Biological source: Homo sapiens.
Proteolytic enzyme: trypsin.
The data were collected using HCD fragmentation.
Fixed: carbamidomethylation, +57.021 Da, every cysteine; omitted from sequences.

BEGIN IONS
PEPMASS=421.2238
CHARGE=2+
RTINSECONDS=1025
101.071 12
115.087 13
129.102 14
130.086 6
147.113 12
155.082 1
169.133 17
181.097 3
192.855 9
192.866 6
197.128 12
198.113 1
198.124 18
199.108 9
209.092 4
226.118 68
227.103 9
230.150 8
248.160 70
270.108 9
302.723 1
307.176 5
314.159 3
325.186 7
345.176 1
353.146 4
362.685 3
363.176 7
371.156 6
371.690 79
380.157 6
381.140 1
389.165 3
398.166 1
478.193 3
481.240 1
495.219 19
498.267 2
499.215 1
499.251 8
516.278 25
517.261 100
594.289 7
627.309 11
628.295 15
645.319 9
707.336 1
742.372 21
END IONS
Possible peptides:
1) VPQPGN(deam)TK (prob. 0.99)
PTMs: deamidation on N6 | Molecular formula: C36H60N10O13 | Intensity explained: 84% | Cleavages seen: 5 of 7 | Species: Homo sapiens | Order not shown by the fragments: P4-N6
Identified fragments:
m/z 517.261: y5
m/z 371.690: y7^2+
m/z 248.160: y2
m/z 226.118: PQ internal
m/z 742.372: y7
m/z 495.219: PQPGN(deam) internal
m/z 198.124: PQ-28 internal
m/z 169.133: a2
m/z 628.295: y6-17
m/z 129.102: y1-18
m/z 197.128: b2
m/z 147.113: y1
m/z 101.071: imm. Q
m/z 627.309: y6-18
m/z 645.319: y6
m/z 270.108: PGN(deam) internal
m/z 230.150: y2-18
m/z 499.251: y5-18
m/z 594.289: b6
m/z 325.186: b3
m/z 363.176: y7-17^2+
m/z 371.156: PGN(deam)T internal
m/z 130.086: y1-17
m/z 307.176: b3-18
m/z 314.159: y6-18^2+
m/z 362.685: y7-18^2+
m/z 398.166: QPGN(deam) internal
m/z 345.176: y3-18
m/z 155.082: PG internal